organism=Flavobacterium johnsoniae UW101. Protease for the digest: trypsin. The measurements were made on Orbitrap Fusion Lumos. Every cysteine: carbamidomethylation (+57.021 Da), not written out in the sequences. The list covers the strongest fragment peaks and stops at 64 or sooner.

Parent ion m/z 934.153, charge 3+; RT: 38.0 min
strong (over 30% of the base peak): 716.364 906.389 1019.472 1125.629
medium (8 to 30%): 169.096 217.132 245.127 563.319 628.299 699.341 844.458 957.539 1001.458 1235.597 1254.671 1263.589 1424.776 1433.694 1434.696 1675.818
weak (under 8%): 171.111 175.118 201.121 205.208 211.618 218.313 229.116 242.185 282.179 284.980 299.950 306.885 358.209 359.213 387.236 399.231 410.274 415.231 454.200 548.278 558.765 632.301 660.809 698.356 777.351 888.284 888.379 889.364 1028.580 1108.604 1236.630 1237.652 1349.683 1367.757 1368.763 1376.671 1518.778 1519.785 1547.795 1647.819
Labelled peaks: 169.096 -> internal PA; 171.111 -> internal IG; 175.118 -> y1; 201.121 -> internal DI-CO; 217.132 -> internal PF-CO; 229.116 -> internal DI; 242.185 -> internal IK; 245.127 -> internal PF; 282.179 -> internal PAI; 358.209 -> internal IPF; 399.231 -> b3; 410.274 -> internal PAIK; 415.231 -> internal PFIG; 548.278 -> y5; 558.765 -> b9^2+; 563.319 -> y11^2+; 628.299 -> b5; 632.301 -> b10^2+; 698.356 -> y7-H2O; 699.341 -> y7-NH3; 716.364 -> y7; 844.458 -> y8; 888.379 -> b7-H2O; 889.364 -> b7-NH3; 906.389 -> b7; 957.539 -> y9; 1001.458 -> b8-H2O; 1019.472 -> b8; 1028.580 -> y10; 1108.604 -> y11-NH3; 1125.629 -> y11; 1235.597 -> a10; 1237.652 -> y12-NH3; 1254.671 -> y12; 1263.589 -> b10; 1367.757 -> y13; 1368.763 -> y13 M+1; 1376.671 -> b11; 1424.776 -> y14; 1433.694 -> b12; 1434.696 -> b12 M+1; 1647.819 -> a14; 1675.818 -> b14
Peptide call: ELRNDYDIPFIGIEPAIKPAATNSR - firm
Modifications: none
Molecular formula: C125H198N34O39
Calculated mass: 2799.4555 Da
Cleavages seen: 16 of 24
Protein match: Glutamate racemase (murI, A5FJA0)
Protein positions: 84-108
Measured neutral mass: 2799.437 Da
Stretches of unproven order: E1-R3, N4-D5, Y6-D7, P19-A20, A21-S24